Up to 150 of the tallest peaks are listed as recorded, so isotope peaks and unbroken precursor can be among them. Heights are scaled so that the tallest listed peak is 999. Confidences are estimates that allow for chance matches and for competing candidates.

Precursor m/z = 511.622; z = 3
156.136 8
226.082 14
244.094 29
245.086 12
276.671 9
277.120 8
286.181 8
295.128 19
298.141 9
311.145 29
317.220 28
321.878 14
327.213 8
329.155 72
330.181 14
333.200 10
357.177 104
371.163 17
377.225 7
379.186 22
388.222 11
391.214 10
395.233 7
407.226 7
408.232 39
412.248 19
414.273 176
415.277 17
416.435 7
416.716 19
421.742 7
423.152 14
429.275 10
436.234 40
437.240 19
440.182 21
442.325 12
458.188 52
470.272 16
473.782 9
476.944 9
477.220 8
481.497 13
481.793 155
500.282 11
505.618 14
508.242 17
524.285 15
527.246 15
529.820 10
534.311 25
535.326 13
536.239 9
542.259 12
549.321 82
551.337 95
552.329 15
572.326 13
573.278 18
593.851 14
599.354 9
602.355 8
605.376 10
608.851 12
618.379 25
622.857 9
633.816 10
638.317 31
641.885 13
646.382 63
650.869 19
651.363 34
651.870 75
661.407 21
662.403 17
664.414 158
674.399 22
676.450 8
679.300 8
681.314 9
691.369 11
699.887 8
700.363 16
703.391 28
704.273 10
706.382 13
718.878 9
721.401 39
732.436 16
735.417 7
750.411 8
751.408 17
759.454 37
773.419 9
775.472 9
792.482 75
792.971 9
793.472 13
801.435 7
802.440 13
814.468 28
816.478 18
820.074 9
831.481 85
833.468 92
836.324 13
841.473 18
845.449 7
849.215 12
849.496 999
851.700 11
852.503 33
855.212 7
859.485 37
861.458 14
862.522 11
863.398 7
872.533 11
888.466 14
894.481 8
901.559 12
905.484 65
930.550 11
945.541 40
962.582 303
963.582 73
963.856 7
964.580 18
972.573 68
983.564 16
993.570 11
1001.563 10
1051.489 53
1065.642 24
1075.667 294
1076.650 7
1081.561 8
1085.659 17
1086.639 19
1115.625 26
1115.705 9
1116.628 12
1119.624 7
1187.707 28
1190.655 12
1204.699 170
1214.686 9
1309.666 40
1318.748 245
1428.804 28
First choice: DVNELIGQLHPLGK [99%]
PTMs: none
Elemental formula: C68H113N19O21
Calculated monoisotopic mass: 1531.8358 Da
Share of listed intensity explained: 59%
Bonds covered: 10 of 13
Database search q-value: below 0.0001
Precursor neutral mass: 1531.844 Da
Labelled peaks: y8 (849.496), y9 (962.582), y10 (1075.667), y12 (1318.748), y4 (414.273), y11 (1204.699), y6 (664.414), y9++ (481.793), int(NEL) (357.177), y5 (551.337), y7 (792.482), y9 isotope (963.582), b4 (458.188), int(GQLH) (436.234), y9-NH3 (945.541), y12-NH3++ (651.363), int(NE) (244.094), y3 (317.220), y5-NH3 (534.311), b4-H2O (440.182), int(GQLH) isotope (437.240), y12-H2O++ (650.869), y9 2nd isotope (964.580), y4 isotope (415.277), int(NE-H2O) (226.082), precursor-H2O+++ (505.618), y11-H2O++ (593.851), y7-NH3++ (388.222), y10-NH3++ (529.820)

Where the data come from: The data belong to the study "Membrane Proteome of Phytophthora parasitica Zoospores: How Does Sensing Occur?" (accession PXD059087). Species: Phytophthora nicotianae. The proteins had been digested by trypsin. Acquisition was done on timsTOF Pro.